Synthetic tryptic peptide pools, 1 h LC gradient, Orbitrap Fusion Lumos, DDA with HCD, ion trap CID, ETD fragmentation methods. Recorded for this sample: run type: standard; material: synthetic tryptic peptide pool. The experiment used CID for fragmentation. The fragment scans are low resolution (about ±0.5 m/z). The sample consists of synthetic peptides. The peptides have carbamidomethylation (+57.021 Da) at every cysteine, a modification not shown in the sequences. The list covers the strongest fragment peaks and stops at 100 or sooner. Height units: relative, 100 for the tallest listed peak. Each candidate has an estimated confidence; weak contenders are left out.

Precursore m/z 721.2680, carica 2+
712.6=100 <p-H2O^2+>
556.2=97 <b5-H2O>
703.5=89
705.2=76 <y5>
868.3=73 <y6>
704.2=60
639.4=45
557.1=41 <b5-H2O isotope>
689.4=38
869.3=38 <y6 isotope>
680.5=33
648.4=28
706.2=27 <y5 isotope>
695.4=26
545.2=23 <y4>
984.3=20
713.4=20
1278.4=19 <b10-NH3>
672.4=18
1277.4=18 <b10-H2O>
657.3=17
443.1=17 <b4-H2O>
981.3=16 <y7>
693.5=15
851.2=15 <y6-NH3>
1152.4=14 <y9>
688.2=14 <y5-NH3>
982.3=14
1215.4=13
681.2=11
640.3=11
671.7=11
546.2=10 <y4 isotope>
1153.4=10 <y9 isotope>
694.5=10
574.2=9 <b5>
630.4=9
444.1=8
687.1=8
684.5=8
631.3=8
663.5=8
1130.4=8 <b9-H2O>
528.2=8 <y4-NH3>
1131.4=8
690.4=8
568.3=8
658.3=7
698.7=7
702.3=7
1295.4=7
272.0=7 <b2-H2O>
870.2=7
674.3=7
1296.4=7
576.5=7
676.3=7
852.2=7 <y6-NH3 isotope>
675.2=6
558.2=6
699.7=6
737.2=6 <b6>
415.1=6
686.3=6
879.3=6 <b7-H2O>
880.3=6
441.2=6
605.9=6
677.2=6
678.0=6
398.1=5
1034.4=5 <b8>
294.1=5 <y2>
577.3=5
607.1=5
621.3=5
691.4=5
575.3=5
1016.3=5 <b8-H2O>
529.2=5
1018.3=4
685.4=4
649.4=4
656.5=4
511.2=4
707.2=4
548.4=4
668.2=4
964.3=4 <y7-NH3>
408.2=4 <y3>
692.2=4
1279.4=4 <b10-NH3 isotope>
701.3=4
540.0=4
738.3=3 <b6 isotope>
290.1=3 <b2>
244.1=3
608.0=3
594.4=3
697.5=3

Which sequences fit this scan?
ECGNLYCHNM(ox)Q
Confidence: almost certain, 99%
Runners-up: n/a

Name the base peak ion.
That's p-H2O^2+ at m/z 712.6, in other words the whole peptide after loss of water.